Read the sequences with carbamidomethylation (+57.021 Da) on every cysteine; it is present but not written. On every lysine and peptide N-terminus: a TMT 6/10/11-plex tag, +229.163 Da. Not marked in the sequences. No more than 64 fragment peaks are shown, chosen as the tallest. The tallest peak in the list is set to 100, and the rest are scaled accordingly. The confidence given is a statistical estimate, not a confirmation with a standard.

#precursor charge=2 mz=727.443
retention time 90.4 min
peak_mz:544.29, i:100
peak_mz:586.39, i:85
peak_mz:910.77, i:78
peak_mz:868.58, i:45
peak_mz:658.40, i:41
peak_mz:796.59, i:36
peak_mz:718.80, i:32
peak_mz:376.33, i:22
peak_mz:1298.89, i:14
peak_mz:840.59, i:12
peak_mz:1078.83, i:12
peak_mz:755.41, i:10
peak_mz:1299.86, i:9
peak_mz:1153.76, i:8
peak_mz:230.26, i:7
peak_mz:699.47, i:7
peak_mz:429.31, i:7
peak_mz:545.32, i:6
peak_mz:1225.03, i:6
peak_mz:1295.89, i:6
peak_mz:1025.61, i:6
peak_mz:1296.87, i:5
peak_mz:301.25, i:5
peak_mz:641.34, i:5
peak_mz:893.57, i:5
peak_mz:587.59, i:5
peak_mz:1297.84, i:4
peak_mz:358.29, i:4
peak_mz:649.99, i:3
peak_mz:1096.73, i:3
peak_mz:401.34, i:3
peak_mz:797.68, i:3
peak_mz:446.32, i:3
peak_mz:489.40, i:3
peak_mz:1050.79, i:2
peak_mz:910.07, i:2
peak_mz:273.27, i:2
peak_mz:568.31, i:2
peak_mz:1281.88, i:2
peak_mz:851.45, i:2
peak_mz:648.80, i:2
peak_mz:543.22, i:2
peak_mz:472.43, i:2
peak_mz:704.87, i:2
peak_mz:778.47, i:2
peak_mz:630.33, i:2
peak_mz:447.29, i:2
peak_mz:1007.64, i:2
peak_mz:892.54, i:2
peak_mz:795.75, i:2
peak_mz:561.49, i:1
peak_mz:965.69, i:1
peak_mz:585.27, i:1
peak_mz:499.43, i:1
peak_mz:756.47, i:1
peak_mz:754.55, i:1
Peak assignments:
376.33: y1+
489.40: y2+
586.39: y3+
699.47: y4+
796.59: y5+
910.77: y6+
1025.61: y7+
1096.73: y8+
1153.76: y9+
301.25: b1+
429.31: b3+
544.29: b4+
658.40: b5+
755.41: b6+
868.58: b7+
472.43: y2-NH3+
893.57: y6-NH3+
1007.64: y7-H2O+
641.34: b5-NH3+
851.45: b7-NH3+
273.27: a1+
401.34: a3+
840.59: a7+
1078.83: b9+ or y8-H2O+
718.80: precursor-H2O++
545.32: b4+ M+1
756.47: b6+ M+1
797.68: y5+ M+1
Candidate: AGADNPLPLK (0.99)
Mods: only the fixed ones; Formula: C60[13C]8H114N14[15N]2O18; Monoisotopic mass: 1452.8706 Da; Share of listed intensity explained: 85%; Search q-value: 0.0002; Protein: Cullin 1 (PAPYR_2292, A0ABQ8UQZ9); Organism: Paratrimastix pyriformis; Order taken from the database: none

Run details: Sample: Paratrimastix pyriformis. The sample: material: cells; tmt channels: differential centrifugation subcellular fractions (LOPIT). Proteolysis: trypsin. Recorded with CID fragmentation (instrument: Orbitrap Fusion). MS2 resolution: low (0.5 m/z tolerance).